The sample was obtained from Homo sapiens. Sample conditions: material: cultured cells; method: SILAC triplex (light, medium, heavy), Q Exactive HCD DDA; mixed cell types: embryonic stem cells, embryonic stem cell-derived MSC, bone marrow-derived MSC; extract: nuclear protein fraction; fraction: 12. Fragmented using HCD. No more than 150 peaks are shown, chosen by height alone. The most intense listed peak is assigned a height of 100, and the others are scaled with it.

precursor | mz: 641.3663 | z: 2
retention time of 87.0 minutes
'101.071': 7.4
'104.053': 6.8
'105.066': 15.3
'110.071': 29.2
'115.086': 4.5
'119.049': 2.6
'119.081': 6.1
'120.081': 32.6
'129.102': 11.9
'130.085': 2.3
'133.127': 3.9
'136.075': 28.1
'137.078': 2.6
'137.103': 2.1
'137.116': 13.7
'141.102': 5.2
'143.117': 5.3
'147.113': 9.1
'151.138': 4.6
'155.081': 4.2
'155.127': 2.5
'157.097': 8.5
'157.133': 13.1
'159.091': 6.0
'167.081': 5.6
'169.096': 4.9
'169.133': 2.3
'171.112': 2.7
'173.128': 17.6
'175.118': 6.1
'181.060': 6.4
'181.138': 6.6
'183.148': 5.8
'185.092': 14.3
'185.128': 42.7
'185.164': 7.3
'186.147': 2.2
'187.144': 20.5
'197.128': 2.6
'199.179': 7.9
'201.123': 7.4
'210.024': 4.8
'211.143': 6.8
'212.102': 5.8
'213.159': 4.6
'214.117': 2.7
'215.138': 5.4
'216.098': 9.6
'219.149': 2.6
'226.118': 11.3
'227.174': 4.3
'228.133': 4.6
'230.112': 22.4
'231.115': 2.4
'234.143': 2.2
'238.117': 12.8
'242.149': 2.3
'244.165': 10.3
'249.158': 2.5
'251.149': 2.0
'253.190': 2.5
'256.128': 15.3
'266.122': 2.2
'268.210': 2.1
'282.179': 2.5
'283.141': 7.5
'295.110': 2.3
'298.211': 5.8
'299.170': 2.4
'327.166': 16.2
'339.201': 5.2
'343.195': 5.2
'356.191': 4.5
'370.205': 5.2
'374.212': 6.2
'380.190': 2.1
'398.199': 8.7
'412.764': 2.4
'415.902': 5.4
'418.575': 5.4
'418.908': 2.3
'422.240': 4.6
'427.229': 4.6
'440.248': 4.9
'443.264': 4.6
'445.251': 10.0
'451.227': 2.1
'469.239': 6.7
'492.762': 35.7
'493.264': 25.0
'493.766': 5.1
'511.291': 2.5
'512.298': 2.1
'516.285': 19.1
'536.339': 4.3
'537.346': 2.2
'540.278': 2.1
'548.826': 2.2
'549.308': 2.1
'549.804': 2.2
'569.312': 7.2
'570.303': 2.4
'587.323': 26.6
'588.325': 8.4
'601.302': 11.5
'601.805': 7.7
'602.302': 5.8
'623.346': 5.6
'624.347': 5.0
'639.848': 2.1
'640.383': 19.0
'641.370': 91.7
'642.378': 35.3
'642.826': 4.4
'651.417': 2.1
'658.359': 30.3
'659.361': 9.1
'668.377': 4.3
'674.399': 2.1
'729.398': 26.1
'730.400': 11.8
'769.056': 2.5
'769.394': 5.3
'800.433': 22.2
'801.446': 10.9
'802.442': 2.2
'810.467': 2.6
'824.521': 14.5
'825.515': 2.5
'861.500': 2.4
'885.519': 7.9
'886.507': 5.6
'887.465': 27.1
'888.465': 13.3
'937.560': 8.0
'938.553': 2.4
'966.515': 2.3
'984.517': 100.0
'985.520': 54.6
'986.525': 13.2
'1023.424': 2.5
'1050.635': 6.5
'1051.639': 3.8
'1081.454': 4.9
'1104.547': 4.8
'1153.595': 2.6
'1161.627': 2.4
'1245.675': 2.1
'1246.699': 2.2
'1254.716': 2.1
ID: LAIPSAAAAAAAAGR
Confidence: firm
PTMs: none
Molecular formula: C55H96N18O17
Source protein: Polypyrimidine tract-binding protein 1 (PTBP1, P26599)
Position in protein: 337-351
Organism: Homo sapiens
Precursor neutral mass: 1280.718 Da
Order not fixed by the main ion series: L1-A2, A12-G14
Peak annotations: [(984.517, "y12+"), (985.520, "y12+ iso1"), (185.128, "b2+"), (492.762, "y12++"), (658.359, "y8+"), (887.465, "y11+"), (587.323, "y7+"), (729.398, "y9+"), (493.264, "y12++ iso1"), (230.112, "SAA internal"), (800.433, "y10+"), (516.285, "y6+"), (327.166, "PSAA internal"), (256.128, "PSA internal"), (888.465, "y11+ iso1"), (986.525, "y12+ iso2"), (157.133, "a2+"), (238.117, "PSA-H2O internal"), (730.400, "y9+ iso1"), (445.251, "y5+"), (659.361, "y8+ iso1"), (398.199, "PSAAA internal"), (588.325, "y7+ iso1"), (469.239, "PSAAAA internal"), (374.212, "y4+"), (175.118, "y1+"), (298.211, "b3+"), (212.102, "SAA-H2O internal"), (493.766, "y12++ iso2"), (214.117, "AAA internal"), (282.179, "AIP internal"), (231.115, "SAA internal iso1"), (966.515, "y12-H2O+"), (549.308, "y13++")]